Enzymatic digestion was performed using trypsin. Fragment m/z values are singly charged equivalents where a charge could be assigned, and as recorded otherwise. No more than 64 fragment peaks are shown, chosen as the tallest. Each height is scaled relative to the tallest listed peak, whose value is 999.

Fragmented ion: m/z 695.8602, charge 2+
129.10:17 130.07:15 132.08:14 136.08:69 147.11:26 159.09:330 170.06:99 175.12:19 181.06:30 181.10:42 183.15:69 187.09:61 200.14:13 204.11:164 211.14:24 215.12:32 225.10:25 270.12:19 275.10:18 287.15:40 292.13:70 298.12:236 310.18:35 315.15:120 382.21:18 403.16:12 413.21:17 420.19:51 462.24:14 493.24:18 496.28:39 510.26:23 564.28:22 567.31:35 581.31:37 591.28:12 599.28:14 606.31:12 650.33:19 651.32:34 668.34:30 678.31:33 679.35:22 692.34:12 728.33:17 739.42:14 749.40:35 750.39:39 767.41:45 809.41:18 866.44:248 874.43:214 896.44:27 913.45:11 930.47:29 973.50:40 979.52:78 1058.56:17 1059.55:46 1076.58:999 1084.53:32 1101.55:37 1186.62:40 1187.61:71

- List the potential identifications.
    WQPIGNQASVYK: very strong, 99%

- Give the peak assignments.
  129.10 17 y1-H2O
130.07 15 none
132.08 14 none
136.08 69 Imm-Y
147.11 26 y1
159.09 330 Imm-W
170.06 99 none
175.12 19 none
181.06 30 none
181.10 42 none
183.15 69 internal PI-CO
187.09 61 none
200.14 13 none
204.11 164 none
211.14 24 internal PI
215.12 32 none
225.10 25 none
270.12 19 none
275.10 18 none
287.15 40 a2
292.13 70 none
298.12 236 b2-NH3
310.18 35 y2
315.15 120 b2
382.21 18 internal PIGN
403.16 12 none
413.21 17 none
420.19 51 none
462.24 14 none
493.24 18 none
496.28 39 y4
510.26 23 none
564.28 22 none
567.31 35 y5
581.31 37 internal PIGNQA
591.28 12 none
599.28 14 none
606.31 12 none
650.33 19 none
651.32 34 none
668.34 30 none
678.31 33 none
679.35 22 none
692.34 12 none
728.33 17 none
739.42 14 none
749.40 35 none
750.39 39 none
767.41 45 none
809.41 18 y7
866.44 248 y8
874.43 214 none
896.44 27 none
913.45 11 none
930.47 29 none
973.50 40 none
979.52 78 y9
1058.56 17 y10-H2O
1059.55 46 y10-NH3
1076.58 999 y10
1084.53 32 none
1101.55 37 none
1186.62 40 y11-H2O
1187.61 71 y11-NH3

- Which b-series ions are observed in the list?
  b2.